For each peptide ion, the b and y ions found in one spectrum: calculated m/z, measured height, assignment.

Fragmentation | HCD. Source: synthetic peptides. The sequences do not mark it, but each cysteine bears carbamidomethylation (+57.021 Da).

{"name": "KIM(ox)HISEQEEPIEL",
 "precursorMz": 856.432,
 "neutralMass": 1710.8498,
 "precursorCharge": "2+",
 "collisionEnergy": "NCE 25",
 "mz": [132.102,261.145,389.222,471.281,526.281,556.774,600.324,621.295,639.365,669.822,726.364,790.885,855.439,857.425,983.498,1073.500,1112.541,1241.583,1451.720],
 "rel": [2,13,4,97,5,10,9,47,25,69,81,100,10,4,7,5,16,71,4],
 "ann": ["y1","y2","b3","y4","b4","b9 2+","y5","b10 2+","b5","b11 2+","b12 2+","b13 2+","b7","y7","b8","y9","b9","b10","b12"]}

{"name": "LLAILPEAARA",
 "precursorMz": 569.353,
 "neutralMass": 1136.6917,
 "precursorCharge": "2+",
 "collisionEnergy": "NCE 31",
 "mz": [227.175,246.156,259.140,298.213,307.666,317.193,364.208,388.230,411.297,420.751,517.273,524.381,614.326,727.410,840.494,911.531,1024.615],
 "rel": [40,1,1,59,11,1,4,6,24,1,2,2,100,38,17,39,2],
 "ann": ["b2","y2","y5 2+","b3","y6 2+","y3","y7 2+","y4","b4","y8 2+","y5","b5","y6","y7","y8","y9","y10"]}

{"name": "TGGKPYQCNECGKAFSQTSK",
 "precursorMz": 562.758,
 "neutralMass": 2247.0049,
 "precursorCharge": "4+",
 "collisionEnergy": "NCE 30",
 "mz": [147.113,159.076,216.098,234.145,335.193,366.687,477.256,506.222,550.283,557.271,604.309,621.793,635.614,678.312,678.814,697.319,716.326,732.367,758.830,768.389,822.859,904.391,952.917],
 "rel": [10,14,3,6,6,10,5,5,14,25,8,7,22,10,21,32,100,7,32,22,6,5,43],
 "ann": ["y1","b2","b3","y2","y3","b7 2+","y9 2+","y13 3+","y5","y10 2+","b6","y11 2+","y16 3+","y17 3+","y12 2+","y18 3+","y19 3+","b7","y13 2+","y7","y14 2+","y15 2+","y16 2+"]}

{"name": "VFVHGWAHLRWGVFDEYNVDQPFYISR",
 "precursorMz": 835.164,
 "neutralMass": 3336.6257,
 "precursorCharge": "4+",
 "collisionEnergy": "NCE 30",
 "mz": [175.119,247.144,262.151,375.235,391.713,483.271,538.298,540.293,602.330,603.311,646.325,685.367,700.680,723.881,726.372,738.694,773.415,782.420,797.409,846.949,904.463,910.478,934.468,968.984,1025.505,1047.552,1050.516,1107.537,1124.573,1214.585,1238.616,1278.614],
 "rel": [9,9,11,10,18,6,20,3,3,6,9,17,6,3,3,9,14,100,8,6,29,27,6,47,48,3,15,44,9,10,3,3],
 "ann": ["y1","b2","y2","y3","y6 2+","b4","y4","b5","b10 2+","b15 3+","b16 3+","y5","b17 3+","b12 2+","b6","b18 3+","b13 2+","y6","b7","b14 2+","b15 2+","y7","b8","b16 2+","y8","b9","b17 2+","b18 2+","y9","b20 2+","y10","b21 2+"]}

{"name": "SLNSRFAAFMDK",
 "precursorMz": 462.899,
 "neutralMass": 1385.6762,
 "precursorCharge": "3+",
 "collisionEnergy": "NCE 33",
 "mz": [147.113,201.123,262.140,315.166,393.180,493.250,536.766,540.249,558.299,593.787,611.286,650.329,682.323,776.405,829.391,847.442],
 "rel": [43,23,43,1,18,2,19,10,4,100,8,11,3,3,3,2],
 "ann": ["y1","b2","y2","b3","y3","y8 2+","y9 2+","y4","b5","y10 2+","y5","y11 2+","y6","b7","y7","b8"]}